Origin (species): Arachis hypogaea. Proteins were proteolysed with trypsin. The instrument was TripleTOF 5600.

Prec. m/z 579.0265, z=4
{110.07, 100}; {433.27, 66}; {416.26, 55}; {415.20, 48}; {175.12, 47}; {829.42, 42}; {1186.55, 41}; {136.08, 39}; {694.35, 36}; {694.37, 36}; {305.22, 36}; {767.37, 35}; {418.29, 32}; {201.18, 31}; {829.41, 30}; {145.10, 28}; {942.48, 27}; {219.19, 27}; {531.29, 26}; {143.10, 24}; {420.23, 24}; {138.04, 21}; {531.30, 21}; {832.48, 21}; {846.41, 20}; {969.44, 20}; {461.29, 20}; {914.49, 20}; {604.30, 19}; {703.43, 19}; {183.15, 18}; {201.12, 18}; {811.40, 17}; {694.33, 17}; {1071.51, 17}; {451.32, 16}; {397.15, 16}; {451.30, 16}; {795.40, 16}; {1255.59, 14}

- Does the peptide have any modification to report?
  Yes. Modification list: an iTRAQ 8-plex tag on the N-terminus.

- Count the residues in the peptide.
  Residues: 18.

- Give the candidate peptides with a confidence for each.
  [iTRAQ8plex]-QHSGDIEDSASSTYDLQR
Est. probability: 99%
Not ruled out: n/a

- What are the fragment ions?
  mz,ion
110.07,imm. H
433.27,b(1)
416.26,y(3)
415.20,b(5)²⁺
175.12,y(1)
1186.55,b(8)
136.08,imm. Y
694.35,y(5)
829.41,b(5)
942.48,b(6)
531.29,y(4)
969.44,y(8)
811.40,b(5)-H2O
795.40,y(6)
1255.59,b(9)-H2O